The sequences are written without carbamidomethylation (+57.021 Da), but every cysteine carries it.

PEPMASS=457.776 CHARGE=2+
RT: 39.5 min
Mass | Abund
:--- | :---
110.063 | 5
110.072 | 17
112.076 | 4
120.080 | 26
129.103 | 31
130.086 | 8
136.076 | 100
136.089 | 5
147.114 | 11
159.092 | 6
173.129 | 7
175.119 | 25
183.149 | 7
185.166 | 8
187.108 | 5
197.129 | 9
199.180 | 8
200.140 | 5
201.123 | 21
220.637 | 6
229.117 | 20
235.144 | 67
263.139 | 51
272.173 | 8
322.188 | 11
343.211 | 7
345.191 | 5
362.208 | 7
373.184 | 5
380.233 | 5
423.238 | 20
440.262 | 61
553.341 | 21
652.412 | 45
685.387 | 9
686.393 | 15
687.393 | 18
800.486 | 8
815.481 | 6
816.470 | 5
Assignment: VYVLPPAR
Match confidence: firm, 99%
PTMs: none
Calculated mass: 913.5385 Da
Observed mass: 913.537 Da
Residues whose order the peaks leave open: P6-A7
Peak assignments: {"136.076": "immonium Y", "235.144": "a2", "440.262": "y4", "263.139": "b2", "652.412": "y6", "175.119": "y1", "553.341": "y5", "423.238": "y4-NH3", "343.211": "y3", "362.208": "b3", "815.481": "y7", "220.637": "y4^2"}

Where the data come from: Organism of origin: Homo sapiens. The sample: material: urine; method: Orbitrap Exploris 480, FAIMS 3 compensation voltages, 180 min gradient. Protein digestion was performed with trypsin. How were the ions fragmented? By HCD.